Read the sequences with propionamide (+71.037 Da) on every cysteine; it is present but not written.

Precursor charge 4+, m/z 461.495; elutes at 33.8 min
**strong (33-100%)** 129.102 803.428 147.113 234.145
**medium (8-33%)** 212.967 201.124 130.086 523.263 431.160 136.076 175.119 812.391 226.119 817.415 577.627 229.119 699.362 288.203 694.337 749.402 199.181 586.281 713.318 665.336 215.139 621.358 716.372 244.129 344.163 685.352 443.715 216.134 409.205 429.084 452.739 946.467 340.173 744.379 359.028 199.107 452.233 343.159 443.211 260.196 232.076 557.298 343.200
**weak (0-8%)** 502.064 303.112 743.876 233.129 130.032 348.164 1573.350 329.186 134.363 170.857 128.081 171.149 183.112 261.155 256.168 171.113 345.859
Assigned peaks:
y1 147.113
y2 234.145
y6 716.372
y7 817.415
y7²⁺ 409.205
y8 946.467
y9²⁺ 523.263
y12²⁺ 694.337
y13²⁺ 743.876
b2 229.119
b6 699.362
y1-H2O 129.102
y1-NH3 130.086
y2-H2O 216.134
y12-H2O²⁺ 685.352
a2 201.124
int(VNE) 343.159
int(DKV) 343.200
y13²⁺ iso1 744.379
Match: IDKVNEVVETNRPDSK (prob. 99%)
Modified residues: none
Share of listed intensity explained: 44%
Backbone bonds with an ion: 10 of 15
Protein's organism: Bos taurus
Precursor neutral mass: 1841.951 Da
Order taken from the database: I1-D2, N5-E6, N11-D14

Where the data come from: Sample source (organism): Bos taurus. Experimental condition: strain: German Holstein; material: kidney cortex and medulla; medium: total mixed ration, 15% crude protein. The digest was prepared with trypsin. Instrument | Q Exactive HF.